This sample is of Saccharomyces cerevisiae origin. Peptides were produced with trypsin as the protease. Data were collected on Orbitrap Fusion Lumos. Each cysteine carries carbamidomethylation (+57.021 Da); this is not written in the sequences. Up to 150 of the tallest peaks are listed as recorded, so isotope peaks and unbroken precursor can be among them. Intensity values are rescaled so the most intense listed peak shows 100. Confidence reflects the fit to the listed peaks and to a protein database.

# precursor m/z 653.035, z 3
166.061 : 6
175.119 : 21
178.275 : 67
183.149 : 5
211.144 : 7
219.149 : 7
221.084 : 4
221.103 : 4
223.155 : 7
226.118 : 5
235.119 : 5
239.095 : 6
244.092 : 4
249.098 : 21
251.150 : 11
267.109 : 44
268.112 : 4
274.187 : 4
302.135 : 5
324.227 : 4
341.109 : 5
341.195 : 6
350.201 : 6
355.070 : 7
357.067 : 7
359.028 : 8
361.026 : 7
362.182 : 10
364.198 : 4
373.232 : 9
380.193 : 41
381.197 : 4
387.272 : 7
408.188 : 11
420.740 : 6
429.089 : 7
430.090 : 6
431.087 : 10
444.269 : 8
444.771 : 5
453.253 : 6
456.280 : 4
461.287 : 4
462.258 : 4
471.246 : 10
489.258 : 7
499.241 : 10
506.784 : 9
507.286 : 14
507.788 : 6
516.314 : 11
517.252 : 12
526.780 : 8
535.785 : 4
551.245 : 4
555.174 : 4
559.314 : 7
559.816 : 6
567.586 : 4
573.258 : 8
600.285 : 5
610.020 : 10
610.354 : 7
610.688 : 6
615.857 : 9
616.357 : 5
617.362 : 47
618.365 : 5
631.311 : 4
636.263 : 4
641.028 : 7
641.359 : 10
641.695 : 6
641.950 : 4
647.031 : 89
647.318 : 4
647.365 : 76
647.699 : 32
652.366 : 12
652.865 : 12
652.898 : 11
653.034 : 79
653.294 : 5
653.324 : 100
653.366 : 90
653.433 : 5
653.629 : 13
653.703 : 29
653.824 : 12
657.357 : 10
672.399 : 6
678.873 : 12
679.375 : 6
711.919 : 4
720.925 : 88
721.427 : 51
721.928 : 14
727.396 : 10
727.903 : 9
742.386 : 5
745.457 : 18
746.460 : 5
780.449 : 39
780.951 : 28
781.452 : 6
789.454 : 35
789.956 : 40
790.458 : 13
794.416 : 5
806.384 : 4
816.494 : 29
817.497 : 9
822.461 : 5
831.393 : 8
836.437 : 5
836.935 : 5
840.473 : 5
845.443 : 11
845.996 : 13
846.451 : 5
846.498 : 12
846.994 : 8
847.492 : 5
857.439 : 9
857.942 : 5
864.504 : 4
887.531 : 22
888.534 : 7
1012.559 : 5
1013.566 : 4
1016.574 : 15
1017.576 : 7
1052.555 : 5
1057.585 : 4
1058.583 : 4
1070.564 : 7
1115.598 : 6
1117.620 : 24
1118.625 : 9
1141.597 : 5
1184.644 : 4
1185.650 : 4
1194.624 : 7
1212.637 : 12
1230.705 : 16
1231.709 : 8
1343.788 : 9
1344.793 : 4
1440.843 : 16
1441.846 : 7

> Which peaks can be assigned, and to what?
- 175.119: y1
- 183.149: internal PI-28
- 211.144: internal PI
- 223.155: internal HI-28
- 235.119: internal HP
- 249.098: b2-18
- 251.150: internal HI
- 267.109: b2
- 268.112: b2 iso1
- 274.187: y2
- 302.135: internal TEA
- 324.227: internal PII
- 362.182: b3-18
- 364.198: b6(2+)
- 373.232: y6(2+)
- 380.193: b3
- 381.197: b3 iso1
- 387.272: y3
- 420.740: b7(2+)
- 444.269: y8(2+)
- 444.771: y8(2+) iso1
- 461.287: internal IHPI
- 462.258: b8-18(2+)
- 489.258: a4
- 499.241: b4-18
- 516.314: y4
- 517.252: b4
- 526.780: b9-18(2+)
- 535.785: b9(2+)
- 559.314: y10(2+)
- 559.816: y10(2+) iso1
- 610.020: y16(3+)
- 610.354: y16(3+) iso1
- 610.688: y16(3+) iso2
- 615.857: y11(2+)
- 616.357: y11(2+) iso1
- 617.362: y5
- 618.365: y5 iso1
- 647.031: precursor-18(3+)
- 647.365: precursor-18(3+) iso1
- 647.699: precursor-18(3+) iso2
- 653.034: precursor(3+)
- 653.366: precursor(3+) iso1
- 653.703: precursor(3+) iso2
- 672.399: y12(2+)
- 711.919: y13-18(2+)
- 720.925: y13(2+)
- 721.427: y13(2+) iso1
- 721.928: y13(2+) iso2
- 727.396: b6
- 745.457: y6
- 746.460: y6 iso1
- 780.449: y14-18(2+)
- 780.951: y14-18(2+) iso1
- 781.452: y14-18(2+) iso2
- 789.454: y14(2+)
- 789.956: y14(2+) iso1
- 790.458: y14(2+) iso2
- 816.494: y7
- 817.497: y7 iso1
- 822.461: b7-18
- 840.473: b7
- 845.996: y15(2+)
- 846.498: y15(2+) iso1
- 846.994: y15(2+) iso2
- 847.492: y15(2+) iso3
- 887.531: y8
- 888.534: y8 iso1
- 1016.574: y9
- 1017.576: y9 iso1
- 1052.555: b9-18
- 1070.564: b9
- 1117.620: y10
- 1118.625: y10 iso1
- 1141.597: b10
- 1184.644: a11
- 1185.650: a11 iso1
- 1194.624: b11-18
- 1212.637: b11
- 1230.705: y11
- 1231.709: y11 iso1
- 1343.788: y12
- 1344.793: y12 iso1
- 1440.843: y13
- 1441.846: y13 iso1

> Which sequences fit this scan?
EHIHPIITEAAKTELVR
How sure: 99%